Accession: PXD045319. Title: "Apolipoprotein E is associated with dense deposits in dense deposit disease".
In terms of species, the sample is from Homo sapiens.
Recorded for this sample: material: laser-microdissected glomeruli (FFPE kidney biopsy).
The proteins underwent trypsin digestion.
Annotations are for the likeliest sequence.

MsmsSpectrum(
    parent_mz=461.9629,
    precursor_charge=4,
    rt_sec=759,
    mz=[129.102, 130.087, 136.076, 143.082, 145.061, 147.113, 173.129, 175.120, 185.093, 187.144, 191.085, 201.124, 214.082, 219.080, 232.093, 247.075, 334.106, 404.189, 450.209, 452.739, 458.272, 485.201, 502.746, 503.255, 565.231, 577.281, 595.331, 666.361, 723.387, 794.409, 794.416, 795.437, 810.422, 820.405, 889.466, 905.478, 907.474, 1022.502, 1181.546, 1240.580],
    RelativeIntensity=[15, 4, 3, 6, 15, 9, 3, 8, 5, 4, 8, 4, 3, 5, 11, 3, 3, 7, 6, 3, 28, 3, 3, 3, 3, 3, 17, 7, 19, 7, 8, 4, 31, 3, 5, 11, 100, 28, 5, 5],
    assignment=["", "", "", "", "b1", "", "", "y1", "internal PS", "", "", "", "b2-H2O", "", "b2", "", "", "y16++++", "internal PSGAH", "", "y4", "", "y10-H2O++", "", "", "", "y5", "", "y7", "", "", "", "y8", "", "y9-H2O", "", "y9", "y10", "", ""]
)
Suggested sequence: [Carbamidomethyl]-SSGRSGSM[Oxidation]DPSGAHPSVR (confidence 80%)
Measured neutral mass: 1843.822 Da